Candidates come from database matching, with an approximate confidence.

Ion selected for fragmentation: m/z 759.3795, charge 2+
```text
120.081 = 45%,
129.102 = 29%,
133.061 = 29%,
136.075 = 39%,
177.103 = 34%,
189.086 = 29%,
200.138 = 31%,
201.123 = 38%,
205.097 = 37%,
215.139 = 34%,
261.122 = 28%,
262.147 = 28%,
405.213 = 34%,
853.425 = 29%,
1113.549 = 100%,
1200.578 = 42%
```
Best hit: GFISPYFITDTEK
Match confidence: 90%
Matched intensity: 81%; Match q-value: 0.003; Precursor neutral mass: 1516.744 Da
Marked peaks: 120.081 F immonium | 129.102 y1-H2O | 136.075 Y immonium | 177.103 a2 | 201.123 internal IS | 205.097 b2 | 215.139 internal IT | 261.122 internal PY | 405.213 b4 | 853.425 y7 | 1113.549 y9 | 1200.578 y10

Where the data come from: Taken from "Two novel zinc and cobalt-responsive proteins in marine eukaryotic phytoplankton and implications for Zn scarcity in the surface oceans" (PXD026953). Sample conditions: organism: Thalassiosira pseudonana; strain: CCMP1335; material: whole cells; treatment: zinc added (no cobalt); time: log phase; medium: EDTA-buffered trace metal seawater medium. The digest was prepared with trypsin. Spectra from Q Exactive.